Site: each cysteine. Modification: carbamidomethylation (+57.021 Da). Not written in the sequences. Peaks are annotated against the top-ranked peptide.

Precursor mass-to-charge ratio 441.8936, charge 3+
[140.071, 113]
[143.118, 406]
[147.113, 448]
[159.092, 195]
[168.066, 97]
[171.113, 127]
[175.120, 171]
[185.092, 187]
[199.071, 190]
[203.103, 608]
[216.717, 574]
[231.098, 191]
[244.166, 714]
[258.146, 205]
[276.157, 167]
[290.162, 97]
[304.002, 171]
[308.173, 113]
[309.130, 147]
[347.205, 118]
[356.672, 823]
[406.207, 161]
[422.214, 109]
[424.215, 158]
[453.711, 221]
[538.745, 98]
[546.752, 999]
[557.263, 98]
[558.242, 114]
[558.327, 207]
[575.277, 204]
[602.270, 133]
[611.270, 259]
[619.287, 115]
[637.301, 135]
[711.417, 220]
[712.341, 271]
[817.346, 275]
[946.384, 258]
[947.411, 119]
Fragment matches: 147.113 -> y1; 244.166 -> y2; 558.327 -> y6; 309.130 -> b3; 422.214 -> b4; 637.301 -> b6; 619.287 -> b6-H2O
Best candidate: NGHLQSESGAVPK [0.99]
Monoisotopic mass: 1322.6579 Da; Explained intensity: 19%; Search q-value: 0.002

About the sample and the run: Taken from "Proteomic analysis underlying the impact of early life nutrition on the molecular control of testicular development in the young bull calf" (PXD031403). Species sampled: Bos taurus. Conditions of this sample: material: testes parenchyma. Enzyme: trypsin. MS2 spectra: HCD, acquired on Q Exactive.